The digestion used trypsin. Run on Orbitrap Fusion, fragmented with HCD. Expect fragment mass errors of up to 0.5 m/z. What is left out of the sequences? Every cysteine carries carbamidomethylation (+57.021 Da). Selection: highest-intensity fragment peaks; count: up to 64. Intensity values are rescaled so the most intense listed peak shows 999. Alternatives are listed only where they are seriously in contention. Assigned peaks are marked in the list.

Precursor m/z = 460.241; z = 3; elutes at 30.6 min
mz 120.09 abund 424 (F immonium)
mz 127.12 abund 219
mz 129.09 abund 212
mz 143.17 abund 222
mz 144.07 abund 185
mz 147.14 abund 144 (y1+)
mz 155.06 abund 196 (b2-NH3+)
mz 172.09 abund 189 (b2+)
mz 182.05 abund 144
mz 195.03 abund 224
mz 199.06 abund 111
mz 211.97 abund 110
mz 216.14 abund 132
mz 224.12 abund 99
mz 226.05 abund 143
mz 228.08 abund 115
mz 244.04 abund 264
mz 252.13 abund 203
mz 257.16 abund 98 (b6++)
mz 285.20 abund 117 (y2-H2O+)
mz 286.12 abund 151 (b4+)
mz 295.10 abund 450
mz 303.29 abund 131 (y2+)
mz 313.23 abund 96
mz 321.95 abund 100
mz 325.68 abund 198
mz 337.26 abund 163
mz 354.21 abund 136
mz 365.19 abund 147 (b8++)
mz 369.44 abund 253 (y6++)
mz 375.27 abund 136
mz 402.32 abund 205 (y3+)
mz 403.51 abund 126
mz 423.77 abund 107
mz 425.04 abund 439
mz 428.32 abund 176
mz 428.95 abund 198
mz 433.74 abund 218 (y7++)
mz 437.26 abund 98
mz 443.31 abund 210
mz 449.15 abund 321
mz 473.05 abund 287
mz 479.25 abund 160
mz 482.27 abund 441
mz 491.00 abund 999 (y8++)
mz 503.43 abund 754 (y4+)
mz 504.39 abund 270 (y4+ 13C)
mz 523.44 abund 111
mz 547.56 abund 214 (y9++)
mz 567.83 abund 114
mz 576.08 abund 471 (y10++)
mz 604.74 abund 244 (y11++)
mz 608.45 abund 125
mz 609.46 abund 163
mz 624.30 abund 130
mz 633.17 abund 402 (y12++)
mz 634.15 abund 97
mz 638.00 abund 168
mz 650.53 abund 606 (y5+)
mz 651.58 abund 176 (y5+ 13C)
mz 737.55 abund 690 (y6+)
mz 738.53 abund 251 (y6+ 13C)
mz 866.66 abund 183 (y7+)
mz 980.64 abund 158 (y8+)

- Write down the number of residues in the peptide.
  Residues: 13.

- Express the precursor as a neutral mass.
  1377.701 Da. Working: subtract the proton mass 1.00728 from the m/z, then multiply by 3.

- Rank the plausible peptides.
  NGGGLNESFTVRK (firm)

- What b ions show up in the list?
  b2, b4, b6 and b8.